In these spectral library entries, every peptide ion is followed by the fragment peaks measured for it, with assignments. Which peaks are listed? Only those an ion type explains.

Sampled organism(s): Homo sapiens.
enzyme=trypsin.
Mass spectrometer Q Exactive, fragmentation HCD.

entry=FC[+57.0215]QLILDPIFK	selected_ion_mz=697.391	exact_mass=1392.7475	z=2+
peak | Mass | intensity | Ion
----- | ----- | ----- | -----
1 | 101.072 | 44 | Imm-Q
2 | 120.082 | 100 | Imm-F
3 | 129.103 | 40 | y(1)-H2O
4 | 133.044 | 11 | Imm-C(cam)
5 | 199.184 | 20 | internal LI-CO
6 | 227.178 | 10 | internal LI
7 | 289.100 | 17 | internal C[+57.0215]Q
8 | 294.183 | 33 | y(2)
9 | 308.107 | 43 | b(2)
10 | 326.173 | 27 | internal LDP
11 | 436.164 | 29 | b(3)
12 | 504.327 | 87 | y(4)
13 | 549.260 | 19 | b(4)
14 | 619.352 | 23 | y(5)
15 | 732.442 | 30 | y(6)
16 | 845.521 | 36 | y(7)
17 | 958.608 | 33 | y(8)
18 | 1069.616 | 18 | y(9)-NH3
19 | 1086.652 | 22 | y(9)
Estimated probability: 0.99